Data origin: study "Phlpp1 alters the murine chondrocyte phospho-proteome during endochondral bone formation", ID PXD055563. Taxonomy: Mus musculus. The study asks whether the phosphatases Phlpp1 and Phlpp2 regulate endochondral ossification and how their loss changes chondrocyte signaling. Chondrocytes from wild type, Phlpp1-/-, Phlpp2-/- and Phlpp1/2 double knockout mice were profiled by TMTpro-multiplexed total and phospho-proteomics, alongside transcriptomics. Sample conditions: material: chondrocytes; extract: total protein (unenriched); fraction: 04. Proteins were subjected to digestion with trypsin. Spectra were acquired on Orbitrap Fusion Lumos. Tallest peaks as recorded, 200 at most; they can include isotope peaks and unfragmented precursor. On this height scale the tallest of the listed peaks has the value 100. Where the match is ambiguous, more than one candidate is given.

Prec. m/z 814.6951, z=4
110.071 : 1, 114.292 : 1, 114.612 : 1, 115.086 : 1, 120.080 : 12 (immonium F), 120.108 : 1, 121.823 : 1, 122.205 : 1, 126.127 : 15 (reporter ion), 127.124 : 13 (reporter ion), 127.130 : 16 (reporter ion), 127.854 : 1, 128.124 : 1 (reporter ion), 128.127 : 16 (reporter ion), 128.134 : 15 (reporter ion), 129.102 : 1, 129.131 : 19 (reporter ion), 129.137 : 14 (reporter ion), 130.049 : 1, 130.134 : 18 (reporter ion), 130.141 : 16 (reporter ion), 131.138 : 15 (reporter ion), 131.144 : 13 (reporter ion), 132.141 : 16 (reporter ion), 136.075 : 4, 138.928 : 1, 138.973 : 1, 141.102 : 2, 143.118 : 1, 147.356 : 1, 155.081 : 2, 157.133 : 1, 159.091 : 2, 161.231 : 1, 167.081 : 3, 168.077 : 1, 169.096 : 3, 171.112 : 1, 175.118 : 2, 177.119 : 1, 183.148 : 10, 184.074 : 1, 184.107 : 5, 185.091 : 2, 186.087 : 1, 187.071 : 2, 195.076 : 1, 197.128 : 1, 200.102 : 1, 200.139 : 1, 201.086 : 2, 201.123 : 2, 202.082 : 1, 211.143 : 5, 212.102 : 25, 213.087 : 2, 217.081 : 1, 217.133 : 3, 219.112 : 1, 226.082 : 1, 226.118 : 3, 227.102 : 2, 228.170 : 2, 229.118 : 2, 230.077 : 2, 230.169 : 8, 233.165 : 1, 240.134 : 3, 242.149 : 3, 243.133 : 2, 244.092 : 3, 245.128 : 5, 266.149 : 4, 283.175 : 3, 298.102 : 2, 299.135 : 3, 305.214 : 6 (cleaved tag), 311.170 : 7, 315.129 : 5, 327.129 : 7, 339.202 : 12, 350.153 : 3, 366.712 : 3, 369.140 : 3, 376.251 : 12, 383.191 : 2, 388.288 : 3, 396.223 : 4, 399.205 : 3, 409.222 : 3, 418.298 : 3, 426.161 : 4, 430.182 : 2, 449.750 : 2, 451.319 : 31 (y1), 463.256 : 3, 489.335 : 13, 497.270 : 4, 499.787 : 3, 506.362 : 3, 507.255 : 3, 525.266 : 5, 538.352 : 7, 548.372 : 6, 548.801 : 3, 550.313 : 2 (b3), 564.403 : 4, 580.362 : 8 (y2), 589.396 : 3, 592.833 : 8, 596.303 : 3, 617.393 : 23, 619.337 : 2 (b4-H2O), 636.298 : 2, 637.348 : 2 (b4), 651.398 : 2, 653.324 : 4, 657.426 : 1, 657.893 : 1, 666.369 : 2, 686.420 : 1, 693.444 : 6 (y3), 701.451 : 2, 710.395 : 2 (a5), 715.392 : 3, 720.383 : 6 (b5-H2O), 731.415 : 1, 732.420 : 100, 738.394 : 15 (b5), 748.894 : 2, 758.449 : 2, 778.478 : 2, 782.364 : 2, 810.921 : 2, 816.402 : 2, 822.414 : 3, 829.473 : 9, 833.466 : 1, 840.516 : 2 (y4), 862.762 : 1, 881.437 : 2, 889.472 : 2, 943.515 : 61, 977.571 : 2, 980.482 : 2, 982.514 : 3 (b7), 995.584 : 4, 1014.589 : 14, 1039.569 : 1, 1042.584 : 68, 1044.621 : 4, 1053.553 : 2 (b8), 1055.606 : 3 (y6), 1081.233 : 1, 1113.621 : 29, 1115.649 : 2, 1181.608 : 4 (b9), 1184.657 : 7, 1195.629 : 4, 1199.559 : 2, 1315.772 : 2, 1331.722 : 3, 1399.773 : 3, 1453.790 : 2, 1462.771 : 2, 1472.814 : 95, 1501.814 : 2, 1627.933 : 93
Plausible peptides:
  (+304.21)-SGTSTPFAQPSPAAPGMLVVTNFLEK(+304.21): highly likely, 90%
Error: +0.2 ppm
Bonds covered: 11 of 25
Residues the ladder does not order: S1-T3, P6-F7, P10-V20, T21-N22